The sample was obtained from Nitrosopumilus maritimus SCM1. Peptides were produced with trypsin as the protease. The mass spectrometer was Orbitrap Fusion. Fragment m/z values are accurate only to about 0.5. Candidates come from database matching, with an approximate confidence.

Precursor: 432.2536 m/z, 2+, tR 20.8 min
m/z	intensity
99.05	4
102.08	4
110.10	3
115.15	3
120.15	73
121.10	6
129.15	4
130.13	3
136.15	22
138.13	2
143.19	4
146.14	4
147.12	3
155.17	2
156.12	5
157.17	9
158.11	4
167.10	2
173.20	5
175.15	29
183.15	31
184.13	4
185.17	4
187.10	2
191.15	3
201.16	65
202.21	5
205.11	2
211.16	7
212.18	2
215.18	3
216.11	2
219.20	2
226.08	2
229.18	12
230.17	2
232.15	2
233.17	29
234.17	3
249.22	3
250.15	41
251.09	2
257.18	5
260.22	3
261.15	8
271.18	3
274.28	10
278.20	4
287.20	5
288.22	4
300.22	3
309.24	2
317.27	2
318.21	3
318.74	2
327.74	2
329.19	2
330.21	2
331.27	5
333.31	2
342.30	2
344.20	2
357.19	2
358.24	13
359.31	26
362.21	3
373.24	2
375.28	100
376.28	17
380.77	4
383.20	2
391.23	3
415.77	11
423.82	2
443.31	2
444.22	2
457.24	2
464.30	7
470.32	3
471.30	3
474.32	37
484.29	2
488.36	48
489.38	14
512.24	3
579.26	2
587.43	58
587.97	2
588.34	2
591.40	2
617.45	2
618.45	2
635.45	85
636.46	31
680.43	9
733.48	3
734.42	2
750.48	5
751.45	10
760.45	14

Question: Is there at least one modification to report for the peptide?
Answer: The answer is no.

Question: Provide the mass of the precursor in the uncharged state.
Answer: The calculation (m/z − 1.00728) × 2 returns 862.493 Da.

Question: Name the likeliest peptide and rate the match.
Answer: EVFITVR
How sure: 99%
Runners-up: n/a

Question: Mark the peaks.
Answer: 102.08 a1, 120.15 F immonium, 157.17 y1-H2O, 175.15 y1, 201.16 a2, 211.16 b2-H2O, 229.18 b2, 257.18 y2-NH3, 274.28 y2, 358.24 b3-H2O or y3-NH3, 375.28 y3, 376.28 b3, 470.32 y4-H2O, 488.36 y4, 618.45 y5-NH3, 635.45 y5, 636.46 y5 iso1

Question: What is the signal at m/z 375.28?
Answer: The ion at m/z 375.28 is y3, corresponding to the last 3 residues (TVR), charge 1+.

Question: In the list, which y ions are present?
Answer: y1, y2, y3, y4 and y5.

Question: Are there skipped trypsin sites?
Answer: Count: 0.

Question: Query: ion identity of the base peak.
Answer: Peak m/z 375.28 -> y3: the last 3 residues (TVR), charge 1+.